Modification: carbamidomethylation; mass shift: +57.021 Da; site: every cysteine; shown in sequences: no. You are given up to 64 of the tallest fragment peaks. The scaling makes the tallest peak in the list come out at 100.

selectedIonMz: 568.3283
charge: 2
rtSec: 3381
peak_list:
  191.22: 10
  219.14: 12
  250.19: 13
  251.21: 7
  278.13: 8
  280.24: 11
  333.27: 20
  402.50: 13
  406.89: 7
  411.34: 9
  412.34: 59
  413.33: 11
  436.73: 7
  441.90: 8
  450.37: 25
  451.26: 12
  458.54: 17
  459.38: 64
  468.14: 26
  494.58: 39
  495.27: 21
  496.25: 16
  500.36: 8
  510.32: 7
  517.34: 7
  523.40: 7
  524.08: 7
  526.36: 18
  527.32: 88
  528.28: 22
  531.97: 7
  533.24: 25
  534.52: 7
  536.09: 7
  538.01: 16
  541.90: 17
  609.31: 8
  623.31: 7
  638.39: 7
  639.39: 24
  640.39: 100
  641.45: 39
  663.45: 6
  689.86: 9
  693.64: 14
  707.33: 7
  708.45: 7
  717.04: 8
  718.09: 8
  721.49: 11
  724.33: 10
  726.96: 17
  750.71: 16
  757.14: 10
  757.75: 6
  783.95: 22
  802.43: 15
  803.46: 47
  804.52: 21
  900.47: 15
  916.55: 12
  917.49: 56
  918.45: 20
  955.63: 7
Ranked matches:
1. FANYIDK[Label:2H(4)]VR[Label:13C(6)] [0.99]
Chemical formula: C46[13C]6H76[2H]4N14O14; Monoisotopic mass: 1134.6431 Da; Precursor mass error: -0.9 ppm; Share of listed intensity explained: 56%; Backbone bonds with an ion: 8 of 8; Source protein: Vimentin (VIM, P08670); Location: 114-122; Neutral mass: 1134.642 Da
Labelled peaks: 280.24 is y2; 412.34 is y3; 527.32 is y4; 640.39 is y5; 803.46 is y6; 402.50 is y6^2; 917.49 is y7; 459.38 is y7^2; 494.58 is y8^2; 219.14 is b2; 609.31 is b5; 724.33 is b6; 955.63 is b8; 510.32 is y4-NH3; 623.31 is y5-NH3; 900.47 is y7-NH3; 707.33 is b6-NH3; 413.33 is y3 M+1; 528.28 is y4 M+1; 641.45 is y5 M+1; 804.52 is y6 M+1; 918.45 is y7 M+1

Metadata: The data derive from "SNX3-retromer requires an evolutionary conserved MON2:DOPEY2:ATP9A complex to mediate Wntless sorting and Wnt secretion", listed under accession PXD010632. Sampled organism(s): Homo sapiens. Sample details: strain: RPE-1; material: cell lysate; extract: GFP nanotrap immunoprecipitation; silac channels: GFP (light), GFP-SNX3 (medium), GFP-SNX12 (heavy). The protein sample was treated with trypsin for digestion. Fragmentation: CID; instrument: LTQ Orbitrap Velos. Expect fragment mass errors of up to 0.5 m/z.